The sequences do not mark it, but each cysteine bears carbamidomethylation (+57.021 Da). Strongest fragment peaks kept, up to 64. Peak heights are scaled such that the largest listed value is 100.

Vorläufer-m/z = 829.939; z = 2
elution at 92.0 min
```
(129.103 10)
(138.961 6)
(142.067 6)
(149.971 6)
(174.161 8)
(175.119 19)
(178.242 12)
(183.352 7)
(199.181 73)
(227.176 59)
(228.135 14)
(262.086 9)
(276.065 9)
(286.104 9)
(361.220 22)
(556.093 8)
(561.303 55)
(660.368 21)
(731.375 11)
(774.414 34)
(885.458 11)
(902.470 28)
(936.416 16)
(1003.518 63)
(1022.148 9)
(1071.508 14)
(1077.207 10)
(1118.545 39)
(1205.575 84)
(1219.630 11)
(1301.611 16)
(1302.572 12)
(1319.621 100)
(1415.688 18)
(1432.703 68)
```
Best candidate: LILNSDTQNVAESVR (99%)
Modified residues: none
Formula: C69H119N21O26
Calculated monoisotopic mass: 1657.8635 Da
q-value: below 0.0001
Source protein: dTDP-D-glucose 4,6-dehydratase (rml-4, Q17556)
Position in protein: 40-54
Observed mass: 1657.863 Da
Order not fixed by the main ion series: A11-E12, S13-V14
Peak annotations: y1 (175.119), a2 (199.181), b2 (227.176), LN internal (228.135), y3 (361.220), y5 (561.303), y6 (660.368), y7 (774.414), y8 (902.470), y9 (1003.518), y10 (1118.545), y11 (1205.575), y12-H2O (1301.611), y12 (1319.621), y13-NH3 (1415.688), y13 (1432.703)

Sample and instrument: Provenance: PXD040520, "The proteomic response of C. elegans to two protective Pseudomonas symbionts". This one is from Caenorhabditis elegans. The study asks how two protective Pseudomonas isolates from the natural C. elegans microbiota change the host proteome. Wild-type worms were raised on peptone-free medium plates with lawns of P. lurida MYb11, P. fluorescens MYb115 or the control E. coli OP50, and were harvested as young adults, with four biological replicates per diet. Conditions of this sample: material: whole body; genotype: wild type; treatment: Escherichia coli OP50 (control); time: 12 h post L4 (young adult); medium: peptone-free medium plates. Enzyme used for proteolysis: trypsin. The spectra come from Orbitrap Fusion Lumos, and fragmentation was by HCD.